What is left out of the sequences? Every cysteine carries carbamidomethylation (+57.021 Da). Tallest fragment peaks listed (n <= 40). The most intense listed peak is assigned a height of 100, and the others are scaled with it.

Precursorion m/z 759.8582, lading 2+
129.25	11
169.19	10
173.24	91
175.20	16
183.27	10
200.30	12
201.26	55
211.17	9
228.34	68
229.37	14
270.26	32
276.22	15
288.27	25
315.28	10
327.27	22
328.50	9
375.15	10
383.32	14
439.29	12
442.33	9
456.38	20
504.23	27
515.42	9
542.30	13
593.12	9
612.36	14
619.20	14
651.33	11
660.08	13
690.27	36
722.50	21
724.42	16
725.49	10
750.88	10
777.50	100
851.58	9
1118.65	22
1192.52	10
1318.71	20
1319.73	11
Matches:
#1 LNVEVIEECEER 99%
PTMs: only the fixed ones; Formula: C62H103N17O25S; Precursor error: -0.9 ppm; Explained intensity: 25%; Bonds covered: 6 of 11; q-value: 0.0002; Taxon: Mus musculus; Measured neutral mass: 1517.702 Da
Ions assigned:
228.34 b2
327.27 b3
722.50 y5
456.38 b4
175.20 y1
439.29 b4-NH3
200.30 a2
750.88 p-H2O²⁺
1192.52 y9
851.58 y6
211.17 b2-NH3

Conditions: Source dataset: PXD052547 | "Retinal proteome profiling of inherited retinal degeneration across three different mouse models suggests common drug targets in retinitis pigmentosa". The sample is from Mus musculus. The study profiles the retinal proteome of three inherited retinal degeneration mouse models (rd10, RhoP23H/WT and Rpe65 knockout) against age- and sex-matched wild-type mice to find shared disease pathways and drug targets in retinitis pigmentosa. Cohorts were raised at two institutions and measured in three facilities with data-dependent or data-independent acquisition. The runs here are P23H heterozygous retinas from one data-dependent acquisition cohort. Cleaved with trypsin. The measurements used Orbitrap Fusion Lumos as the mass spectrometer and HCD for fragmentation. Fragment tolerance: 0.5 m/z.